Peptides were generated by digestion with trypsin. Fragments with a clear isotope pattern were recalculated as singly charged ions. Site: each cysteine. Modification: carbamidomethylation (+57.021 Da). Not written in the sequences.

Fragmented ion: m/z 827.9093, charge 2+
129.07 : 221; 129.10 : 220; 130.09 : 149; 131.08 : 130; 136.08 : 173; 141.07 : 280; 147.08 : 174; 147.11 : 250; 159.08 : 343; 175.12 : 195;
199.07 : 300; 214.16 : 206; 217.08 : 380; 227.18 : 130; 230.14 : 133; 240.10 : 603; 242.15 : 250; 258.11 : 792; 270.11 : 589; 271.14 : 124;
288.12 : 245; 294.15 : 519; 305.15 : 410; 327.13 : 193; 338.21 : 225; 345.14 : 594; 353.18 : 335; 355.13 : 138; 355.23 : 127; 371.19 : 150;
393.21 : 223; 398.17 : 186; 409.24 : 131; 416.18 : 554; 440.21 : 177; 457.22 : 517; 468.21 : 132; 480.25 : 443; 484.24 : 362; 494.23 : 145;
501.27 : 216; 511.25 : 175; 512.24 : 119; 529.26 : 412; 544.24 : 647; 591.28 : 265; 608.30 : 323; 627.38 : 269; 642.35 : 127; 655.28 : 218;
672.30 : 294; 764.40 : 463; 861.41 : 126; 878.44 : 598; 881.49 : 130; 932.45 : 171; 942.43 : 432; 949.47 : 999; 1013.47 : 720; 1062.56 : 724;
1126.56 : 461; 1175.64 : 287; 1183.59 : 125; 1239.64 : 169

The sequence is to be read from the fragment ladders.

Converting the precursor at m/z 827.9093 (2+) to neutral mass gives 1653.804 Da.

y series | from C-terminus | start H2O + H+ (19.018):
y1 147.11: +128.09 = K
y2 294.15: +147.04 = M(+15.99)
y3 457.22: +163.07 = Y
y4 544.24: +87.02 = S
y5 672.30: +128.06 = Q
y ion 942.43: +270.13 = perhaps N + R (order unknown)
y ion 1013.47: +71.04 = A
y ion 1126.56: +113.09 = L/I
y ion 1239.64: +113.08 = L/I
The last y ion falls 415.17 short of MH+, which corresponds to a gap (residues unknown)

Here is the b series, read from the N-terminus and starting from a proton (1.007):
b2 159.08: +158.07 = perhaps A + S, or G + T (order unknown)
b3 288.12: +129.04 = E
b4 416.18: +128.06 = Q
b5 529.26: +113.08 = L/I
b6 642.35: +113.09 = L/I

Putting the steps together: <gap 158.07>EQLLA<gap 270.13>QSYM[Oxidation]K. This is not a full sequence. I and L are not distinguished.

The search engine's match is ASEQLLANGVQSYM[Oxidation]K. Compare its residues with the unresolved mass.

The gap of 158.07 is AS, calculated 158.069.
The gap of 270.13 is NGV, calculated 270.133.
The whole peptide comes to 1653.803 Da, against 1653.804 measured.

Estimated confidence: confident, 99%
Identified fragments:
mz,ion
129.10,y1-H2O
130.09,y1-NH3
131.08,a2
136.08,imm(Y)
141.07,b2-H2O
147.11,y1
159.08,b2
270.11,b3-H2O
271.14,internal NGV
288.12,b3
294.15,y2
327.13,internal SEQ-H2O
345.14,internal SEQ
353.18,internal EQL-H2O
355.23,internal QLL
371.19,internal EQL
393.21,y3-CH4SO
398.17,b4-H2O
416.18,b4
457.22,y3
480.25,y4-CH4SO
501.27,a5
511.25,b5-H2O
512.24,b5-NH3
529.26,b5
544.24,y4
608.30,y5-CH4SO
642.35,b6
655.28,y5-NH3
672.30,y5
764.40,y7-CH4SO
878.44,y8-CH4SO
942.43,y8
949.47,y9-CH4SO
1013.47,y9
1062.56,y10-CH4SO
1126.56,y10
1175.64,y11-CH4SO
1239.64,y11